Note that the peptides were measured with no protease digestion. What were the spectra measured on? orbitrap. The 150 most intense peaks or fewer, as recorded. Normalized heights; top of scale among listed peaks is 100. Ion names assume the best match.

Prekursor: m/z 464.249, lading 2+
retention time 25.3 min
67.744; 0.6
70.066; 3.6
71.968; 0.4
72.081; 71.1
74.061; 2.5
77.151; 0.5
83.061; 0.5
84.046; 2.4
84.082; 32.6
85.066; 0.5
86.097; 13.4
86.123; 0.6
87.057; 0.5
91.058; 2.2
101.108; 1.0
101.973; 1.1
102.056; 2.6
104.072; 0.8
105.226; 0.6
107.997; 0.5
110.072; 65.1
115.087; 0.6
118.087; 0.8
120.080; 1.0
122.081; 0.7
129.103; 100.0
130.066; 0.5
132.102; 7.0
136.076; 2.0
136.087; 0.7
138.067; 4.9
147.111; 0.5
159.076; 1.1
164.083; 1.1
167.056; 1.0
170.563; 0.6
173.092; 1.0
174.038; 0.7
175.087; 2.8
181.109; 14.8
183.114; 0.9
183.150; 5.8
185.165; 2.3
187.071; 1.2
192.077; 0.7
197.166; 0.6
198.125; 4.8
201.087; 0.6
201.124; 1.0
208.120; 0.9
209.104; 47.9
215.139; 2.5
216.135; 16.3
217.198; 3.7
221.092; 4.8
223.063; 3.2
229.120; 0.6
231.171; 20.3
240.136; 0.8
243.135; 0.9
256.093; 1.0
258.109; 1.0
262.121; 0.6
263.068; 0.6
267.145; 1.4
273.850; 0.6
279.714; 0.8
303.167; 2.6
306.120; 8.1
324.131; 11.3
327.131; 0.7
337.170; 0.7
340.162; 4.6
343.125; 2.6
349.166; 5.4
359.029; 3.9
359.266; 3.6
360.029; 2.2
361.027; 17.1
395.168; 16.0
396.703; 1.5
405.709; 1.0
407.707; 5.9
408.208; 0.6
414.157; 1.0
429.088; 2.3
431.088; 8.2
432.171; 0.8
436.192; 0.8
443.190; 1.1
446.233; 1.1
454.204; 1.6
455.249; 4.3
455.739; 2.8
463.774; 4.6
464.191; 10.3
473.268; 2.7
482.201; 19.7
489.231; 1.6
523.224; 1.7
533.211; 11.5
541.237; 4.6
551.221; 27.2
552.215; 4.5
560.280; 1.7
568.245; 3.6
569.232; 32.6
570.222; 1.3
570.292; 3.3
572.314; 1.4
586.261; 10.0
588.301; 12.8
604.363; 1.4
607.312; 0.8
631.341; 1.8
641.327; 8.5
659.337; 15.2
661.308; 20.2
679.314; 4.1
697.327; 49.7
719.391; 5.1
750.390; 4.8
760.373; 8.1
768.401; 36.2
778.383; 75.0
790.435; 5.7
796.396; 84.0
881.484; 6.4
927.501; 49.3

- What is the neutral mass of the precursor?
  The calculation (m/z − 1.00728) × 2 returns 926.483 Da.

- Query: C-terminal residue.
  The residue is leucine or isoleucine (L/I).

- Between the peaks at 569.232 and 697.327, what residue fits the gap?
  Gap: 128.095 | Match: lysine (K) | Residue mass: 128.095

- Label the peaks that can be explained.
  y1+ 132.102
y2+ 231.171
y3+ 359.266
y6+ 604.363
y7+ 719.391
y8+ 790.435
b2+ 209.104
b3+ 324.131
b4+ 395.168
b5+ 482.201
b6+ 569.232
b7+ 697.327
b7++ 349.166
b8+ 796.396
y4-NH3++ 215.139
b3-H2O+ 306.120
b6-H2O+ 551.221
b7-H2O+ 679.314
b7-H2O++ 340.162
b8-H2O+ 778.383
a2+ 181.109
a5+ 454.204
a6+ 541.237
a8+ 768.401
precursor-NH3++ 455.739
internal AS 159.076
internal AD 187.071
internal SK-H2O 198.125
internal SK 216.135
internal ADA 258.109
internal SSK 303.167
immonium V 72.081
immonium K-NH3 84.082
immonium L/I 86.097
immonium K 101.108
immonium H 110.072

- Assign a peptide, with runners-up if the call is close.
  HADASSKVL
How sure: 99%

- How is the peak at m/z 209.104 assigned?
  The peak at m/z 209.104 is the ion b2+, which here means the first 2 residues (HA), charge 1+.

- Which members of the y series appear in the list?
  y1, y2, y3, y6, y7 and y8.